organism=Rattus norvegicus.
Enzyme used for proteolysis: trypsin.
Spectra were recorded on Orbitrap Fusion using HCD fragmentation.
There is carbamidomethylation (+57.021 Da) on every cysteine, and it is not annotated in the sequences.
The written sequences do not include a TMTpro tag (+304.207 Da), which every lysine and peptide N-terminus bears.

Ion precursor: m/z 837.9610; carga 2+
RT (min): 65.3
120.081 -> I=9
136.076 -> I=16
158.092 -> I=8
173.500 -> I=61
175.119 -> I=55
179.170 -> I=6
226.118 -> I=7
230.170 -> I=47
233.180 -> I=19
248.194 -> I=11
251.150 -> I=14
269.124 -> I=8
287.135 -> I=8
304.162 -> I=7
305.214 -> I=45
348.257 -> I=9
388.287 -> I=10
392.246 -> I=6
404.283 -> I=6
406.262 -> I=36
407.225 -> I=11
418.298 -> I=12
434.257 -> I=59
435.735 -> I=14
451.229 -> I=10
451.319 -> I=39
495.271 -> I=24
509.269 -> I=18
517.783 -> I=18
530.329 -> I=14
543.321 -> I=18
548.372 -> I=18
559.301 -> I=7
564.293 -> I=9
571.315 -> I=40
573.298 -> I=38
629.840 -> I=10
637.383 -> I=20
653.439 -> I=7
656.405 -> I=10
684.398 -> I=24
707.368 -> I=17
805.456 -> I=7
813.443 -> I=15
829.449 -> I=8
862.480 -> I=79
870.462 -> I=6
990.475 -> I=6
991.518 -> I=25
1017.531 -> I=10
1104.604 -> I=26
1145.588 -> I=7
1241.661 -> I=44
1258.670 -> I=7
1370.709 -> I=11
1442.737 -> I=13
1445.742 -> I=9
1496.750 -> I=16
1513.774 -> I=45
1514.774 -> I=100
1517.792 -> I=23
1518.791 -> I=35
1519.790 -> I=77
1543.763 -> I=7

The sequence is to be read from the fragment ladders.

The precursor at m/z 837.9610, charge 2+, has a neutral mass of 1673.907 Da.

y ions, from the C-terminus, starting at water plus a proton (19.018):
y1 175.119: +156.101 = R
y2 304.162: +129.043 = E
y4 530.329: +226.167 = tentatively L/I + L/I
y6 805.456: +275.127 = perhaps F + Q (order unknown)
y7 862.480: +57.024 = G
y8 991.518: +129.038 = E
y9 1104.604: +113.086 = L/I
y10 1241.661: +137.057 = H
Intact peptide (MH+) less the final y ion: 433.25 = E with the terminal +304.21

Take a proton (1.007) as the start and read the b series from the N-terminus:
b1 434.257: +433.250 = E with the terminal +304.21
b2 571.315: +137.058 = H
b3 684.398: +113.083 = L/I
b4 813.443: +129.045 = E
b5 870.462: +57.019 = G
b6 1017.531: +147.069 = F
b7 1145.588: +128.057 = Q
b8 1258.670: +113.082 = L/I
Spacing between the final b ion and MH+ minus water: 398.23 = an unread stretch

The complement of y 304.162 lies 113.09 from b 1258.670: L/I

Match: EHLEGFQLLER, calculated mass 1673.906 Da. These steps cannot tell L from I.

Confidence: 99%
Peaks accounted for:
y7: 862.480
b1: 434.257
y1: 175.119
whole tag: 305.214
y10: 1241.661
b2: 571.315
b7(2+): 573.298
a1: 406.262
y9: 1104.604
y8: 991.518
b3: 684.398
b6(2+): 509.269
a2: 543.321
b4: 813.443
y4: 530.329
internal HL: 251.150
b5(2+): 435.735
b6: 1017.531
b8(2+): 629.840
a3: 656.405
b7-H2O(2+): 564.293
immonium F: 120.081
y1-NH3: 158.092
y2-NH3: 287.135
precursor-NH3(2+): 829.449
b8: 1258.670
y2: 304.162
y6: 805.456
b7: 1145.588
b5: 870.462